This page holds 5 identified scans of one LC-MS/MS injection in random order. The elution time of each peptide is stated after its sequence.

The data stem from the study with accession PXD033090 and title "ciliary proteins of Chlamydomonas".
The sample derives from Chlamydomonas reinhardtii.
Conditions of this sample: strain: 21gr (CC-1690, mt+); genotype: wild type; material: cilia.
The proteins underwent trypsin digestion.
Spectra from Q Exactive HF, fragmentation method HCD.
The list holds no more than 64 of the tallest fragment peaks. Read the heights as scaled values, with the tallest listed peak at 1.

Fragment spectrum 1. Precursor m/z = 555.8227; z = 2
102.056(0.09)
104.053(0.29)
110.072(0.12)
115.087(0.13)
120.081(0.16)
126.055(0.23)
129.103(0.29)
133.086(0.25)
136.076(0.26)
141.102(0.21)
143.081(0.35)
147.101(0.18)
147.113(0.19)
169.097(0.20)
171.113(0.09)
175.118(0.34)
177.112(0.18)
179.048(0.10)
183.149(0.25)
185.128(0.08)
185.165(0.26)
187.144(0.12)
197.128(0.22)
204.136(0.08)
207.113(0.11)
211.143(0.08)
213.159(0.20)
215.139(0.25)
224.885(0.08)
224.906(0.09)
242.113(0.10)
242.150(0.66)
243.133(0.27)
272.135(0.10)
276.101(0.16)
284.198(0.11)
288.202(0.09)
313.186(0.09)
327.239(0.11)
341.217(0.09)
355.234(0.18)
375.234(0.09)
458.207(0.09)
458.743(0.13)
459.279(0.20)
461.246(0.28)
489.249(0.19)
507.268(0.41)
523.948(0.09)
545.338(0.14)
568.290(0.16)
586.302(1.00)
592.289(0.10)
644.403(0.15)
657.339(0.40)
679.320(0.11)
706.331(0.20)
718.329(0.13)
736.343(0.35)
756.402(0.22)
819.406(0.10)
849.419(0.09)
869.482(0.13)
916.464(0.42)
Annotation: 147.11: y1+; 204.14: y2+; 489.25: y5+; 586.30: y6+; 657.34: y7+; 756.40: y8+; 143.08: b2+; 242.15: b3+; 355.23: b4+; 129.10: y1-H2O+; 115.09: a2+; 327.24: a4+; 284.20: AVL internal; 104.05: imm(M)
Candidate: AAVLVAPPGMGK - 0.99
Recorded at 73.6 min

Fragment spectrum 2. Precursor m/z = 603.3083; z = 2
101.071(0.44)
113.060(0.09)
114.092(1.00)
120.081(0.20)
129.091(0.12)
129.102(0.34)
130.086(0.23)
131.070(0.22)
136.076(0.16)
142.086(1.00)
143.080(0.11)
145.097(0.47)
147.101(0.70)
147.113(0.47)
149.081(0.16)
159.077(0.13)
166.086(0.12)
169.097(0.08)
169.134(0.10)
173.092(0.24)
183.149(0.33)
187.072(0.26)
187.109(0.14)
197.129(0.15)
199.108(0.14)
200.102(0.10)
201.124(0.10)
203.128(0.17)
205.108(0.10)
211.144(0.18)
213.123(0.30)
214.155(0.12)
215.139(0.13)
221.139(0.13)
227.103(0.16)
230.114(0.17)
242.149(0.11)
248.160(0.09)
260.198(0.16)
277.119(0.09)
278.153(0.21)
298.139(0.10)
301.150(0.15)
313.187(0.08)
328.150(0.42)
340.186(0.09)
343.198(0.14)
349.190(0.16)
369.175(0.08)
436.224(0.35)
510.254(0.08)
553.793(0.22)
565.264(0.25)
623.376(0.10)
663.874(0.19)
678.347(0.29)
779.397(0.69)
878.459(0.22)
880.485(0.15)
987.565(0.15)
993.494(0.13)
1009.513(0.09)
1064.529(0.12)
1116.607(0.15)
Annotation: 147.11: y1+; 278.15: y2+; 349.19: y3+; 436.22: y4+; 565.26: y5+; 678.35: y6+; 779.40: y7+; 878.46: y8+; 993.49: y9+; 1064.53: y10+; 142.09: b1+; 213.12: b2+; 328.15: b3+; 129.10: y1-H2O+; 130.09: y1-NH3+; 510.25: b5-H2O+; 114.09: a1+; 159.08: SA internal; 187.07: AD internal; 197.13: TL-H2O internal; 201.12: VT internal; 215.14: TL internal
Candidate: [Acetyl]-VADVTLESAMK - 0.99
Recorded at 111.7 min

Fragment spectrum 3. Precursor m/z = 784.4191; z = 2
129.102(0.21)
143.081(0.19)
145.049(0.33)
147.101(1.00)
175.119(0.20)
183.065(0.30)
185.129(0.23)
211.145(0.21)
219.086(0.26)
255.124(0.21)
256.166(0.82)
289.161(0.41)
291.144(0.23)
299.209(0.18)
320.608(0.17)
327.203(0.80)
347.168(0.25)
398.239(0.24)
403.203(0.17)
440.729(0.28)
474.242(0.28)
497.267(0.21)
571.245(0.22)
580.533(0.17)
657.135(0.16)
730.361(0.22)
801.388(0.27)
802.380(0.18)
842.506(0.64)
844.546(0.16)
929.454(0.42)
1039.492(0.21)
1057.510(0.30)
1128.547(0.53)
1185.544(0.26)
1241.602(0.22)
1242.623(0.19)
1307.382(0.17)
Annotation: 175.12: y1+; 289.16: y2+; 403.20: y3+; 474.24: y4+; 730.36: y6+; 801.39: y7+; 929.45: y8+; 1057.51: y9+; 1128.55: y10+; 143.08: b2+; 256.17: b3+; 327.20: b4+; 299.21: a4+; 185.13: AI internal
Candidate: AAIALAQQAQQANNR - 0.99
Recorded at 36.5 min

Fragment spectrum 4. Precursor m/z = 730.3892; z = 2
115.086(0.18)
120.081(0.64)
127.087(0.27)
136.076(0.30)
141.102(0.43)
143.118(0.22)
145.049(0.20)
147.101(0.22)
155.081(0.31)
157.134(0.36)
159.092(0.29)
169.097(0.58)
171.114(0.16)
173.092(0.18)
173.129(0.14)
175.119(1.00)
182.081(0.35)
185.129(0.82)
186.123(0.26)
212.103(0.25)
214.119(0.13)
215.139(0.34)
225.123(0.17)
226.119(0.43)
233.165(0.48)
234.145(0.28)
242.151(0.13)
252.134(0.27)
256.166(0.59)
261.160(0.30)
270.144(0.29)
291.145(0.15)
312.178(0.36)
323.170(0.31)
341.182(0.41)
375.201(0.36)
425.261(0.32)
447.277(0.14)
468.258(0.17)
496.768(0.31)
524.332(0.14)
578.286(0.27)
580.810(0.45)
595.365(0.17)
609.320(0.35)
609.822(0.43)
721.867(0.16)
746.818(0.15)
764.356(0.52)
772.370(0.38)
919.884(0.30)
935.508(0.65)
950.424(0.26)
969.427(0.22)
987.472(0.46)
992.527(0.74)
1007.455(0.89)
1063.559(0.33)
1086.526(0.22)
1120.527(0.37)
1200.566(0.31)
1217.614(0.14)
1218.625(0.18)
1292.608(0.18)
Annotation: 175.12: y1+; 312.18: y2+; 425.26: y3+; 524.33: y4+; 595.37: y5+; 935.51: y8+; 468.26: y8++; 992.53: y9+; 496.77: y9++; 1063.56: y10+; 580.81: y11++; 609.32: y12++; 225.12: b2-H2O+; 215.14: a2+; 721.87: prec-NH3++; 226.12: GPA internal; 323.17: PAGP internal; 609.82: y12++ 13C
Candidate: ELGPAGPENAVLHR - 0.99
Recorded at 58.3 min

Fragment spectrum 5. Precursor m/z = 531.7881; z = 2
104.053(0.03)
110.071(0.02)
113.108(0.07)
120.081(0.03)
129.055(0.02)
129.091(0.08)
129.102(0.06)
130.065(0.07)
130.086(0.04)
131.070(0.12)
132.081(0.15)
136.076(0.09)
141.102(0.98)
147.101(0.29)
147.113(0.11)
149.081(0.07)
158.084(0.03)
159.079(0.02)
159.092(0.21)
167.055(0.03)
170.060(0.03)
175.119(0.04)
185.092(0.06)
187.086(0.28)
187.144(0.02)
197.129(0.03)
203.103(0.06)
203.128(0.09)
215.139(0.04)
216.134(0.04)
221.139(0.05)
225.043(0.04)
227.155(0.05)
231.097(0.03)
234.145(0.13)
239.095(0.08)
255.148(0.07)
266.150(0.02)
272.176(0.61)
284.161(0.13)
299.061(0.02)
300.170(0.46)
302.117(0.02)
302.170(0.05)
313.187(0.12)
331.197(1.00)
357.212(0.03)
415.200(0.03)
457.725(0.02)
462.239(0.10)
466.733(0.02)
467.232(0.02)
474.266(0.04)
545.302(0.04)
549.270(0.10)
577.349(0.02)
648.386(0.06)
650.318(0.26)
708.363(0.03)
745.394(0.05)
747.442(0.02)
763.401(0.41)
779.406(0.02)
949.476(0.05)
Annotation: 147.11: y1+; 234.15: y2+; 331.20: y3+; 462.24: y4+; 549.27: y5+; 650.32: y6+; 763.40: y7+; 949.48: y8+; 300.17: b2+; 129.10: y1-H2O+; 130.09: y1-NH3+; 216.13: y2-H2O+; 313.19: y3-H2O+; 745.39: y7-H2O+; 466.73: y8-NH3++; 272.18: a2+; 185.09: PS internal; 187.14: LT-CO internal; 197.13: LT-H2O internal; 215.14: LT internal; 284.16: LTS-H2O internal; 302.17: LTS internal; 104.05: imm(M); 159.09: imm(W); 467.23: y8-NH3++ 13C
Candidate: LWLTSMPSK - 0.99
Recorded at 91.6 min